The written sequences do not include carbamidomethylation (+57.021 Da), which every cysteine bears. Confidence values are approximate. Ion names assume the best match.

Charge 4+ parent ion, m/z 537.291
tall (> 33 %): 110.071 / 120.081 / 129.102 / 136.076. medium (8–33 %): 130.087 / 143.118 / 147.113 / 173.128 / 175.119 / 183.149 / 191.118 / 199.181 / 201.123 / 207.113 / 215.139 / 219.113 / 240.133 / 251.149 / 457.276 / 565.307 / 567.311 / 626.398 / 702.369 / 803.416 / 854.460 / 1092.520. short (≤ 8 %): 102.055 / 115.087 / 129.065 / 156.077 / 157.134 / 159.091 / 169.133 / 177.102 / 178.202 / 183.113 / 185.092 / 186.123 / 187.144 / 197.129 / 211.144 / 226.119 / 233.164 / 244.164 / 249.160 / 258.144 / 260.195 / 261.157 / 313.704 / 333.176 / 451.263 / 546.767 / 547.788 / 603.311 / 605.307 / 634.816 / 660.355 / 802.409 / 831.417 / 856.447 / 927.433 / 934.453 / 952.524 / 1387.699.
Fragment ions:
- 110.07: imm. H
- 120.08: b2-H2O++
- 136.08: imm. Y
- 175.12: y1
- 240.13: b2-NH3
- 451.26: y3
- 546.77: y9++
- 565.31: y4
- 603.31: y10++
- 702.37: y5
- 802.41: y14++
- 803.42: y6
- 934.45: y7
- 1092.52: y9
Peptide: KQTGKPSTIISAMTHNYLR
Probability: 99%
Elemental formula: C93H156N28O28S | Share of listed intensity explained: 38% | Stretches of unproven order: K1-K5, P6-I9, S11-A12, Y17-L18

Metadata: Fragmentation used: HCD. Sample: chemically synthesised peptides.